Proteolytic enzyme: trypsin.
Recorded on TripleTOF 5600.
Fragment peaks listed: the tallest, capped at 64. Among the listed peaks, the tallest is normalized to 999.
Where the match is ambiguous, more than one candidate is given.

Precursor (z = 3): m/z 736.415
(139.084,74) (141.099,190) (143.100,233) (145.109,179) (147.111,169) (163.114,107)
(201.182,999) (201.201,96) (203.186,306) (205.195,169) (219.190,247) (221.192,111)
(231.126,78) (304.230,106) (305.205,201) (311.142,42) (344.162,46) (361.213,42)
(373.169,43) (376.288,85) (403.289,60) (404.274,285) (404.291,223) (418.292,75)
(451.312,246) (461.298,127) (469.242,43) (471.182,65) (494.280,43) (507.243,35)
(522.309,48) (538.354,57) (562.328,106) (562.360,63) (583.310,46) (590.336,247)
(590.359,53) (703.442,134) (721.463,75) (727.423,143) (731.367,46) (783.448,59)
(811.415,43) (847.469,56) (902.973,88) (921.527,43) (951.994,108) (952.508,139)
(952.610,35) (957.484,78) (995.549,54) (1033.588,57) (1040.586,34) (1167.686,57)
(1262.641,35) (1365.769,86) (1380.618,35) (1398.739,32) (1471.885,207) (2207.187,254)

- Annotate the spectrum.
  a1 at 376.29; b1 at 404.27; y1 at 451.31; b2 at 461.30; a3 at 562.36; b3 at 590.34; b4 at 703.44; y3 at 727.42; y5 at 957.48; b7 at 1365.77

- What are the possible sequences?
  [+304.2054]-VGELK[+304.2054]DDDFEK[+304.2054]
Confidence: very high
Other candidates: none found

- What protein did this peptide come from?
  Dual specificity mitogen-activated protein kinase kinase 1 (Map2k1, Q01986), residues 60 to 70.

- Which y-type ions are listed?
  y1, y3 and y5.

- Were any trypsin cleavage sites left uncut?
  1 left uncut: after K5.

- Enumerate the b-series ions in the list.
  b1, b2, b3, b4 and b7.